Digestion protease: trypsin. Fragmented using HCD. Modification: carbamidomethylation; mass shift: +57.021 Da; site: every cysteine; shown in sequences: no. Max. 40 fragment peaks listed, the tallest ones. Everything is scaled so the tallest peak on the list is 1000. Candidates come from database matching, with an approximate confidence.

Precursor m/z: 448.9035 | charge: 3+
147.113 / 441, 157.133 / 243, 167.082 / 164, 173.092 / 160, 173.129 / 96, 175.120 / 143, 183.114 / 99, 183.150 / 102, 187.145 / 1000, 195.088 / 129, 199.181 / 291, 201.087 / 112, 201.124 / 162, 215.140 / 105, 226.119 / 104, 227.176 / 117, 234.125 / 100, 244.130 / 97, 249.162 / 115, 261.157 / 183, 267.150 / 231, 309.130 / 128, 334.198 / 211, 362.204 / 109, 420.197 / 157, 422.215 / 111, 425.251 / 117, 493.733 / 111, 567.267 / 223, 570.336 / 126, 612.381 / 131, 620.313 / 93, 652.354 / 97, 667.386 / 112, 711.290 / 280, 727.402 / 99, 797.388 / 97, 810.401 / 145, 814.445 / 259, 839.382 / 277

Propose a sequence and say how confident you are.
LNGHIFDVSTNK (99%)

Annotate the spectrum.
147.11: y1+
261.16: y2+
173.09: y3-NH3++
810.40: y7+
309.13: internal NGH
422.22: b4+
362.20: y3+
797.39: b7+
244.13: y2-NH3+

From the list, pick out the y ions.
y1, y2, y3 and y7.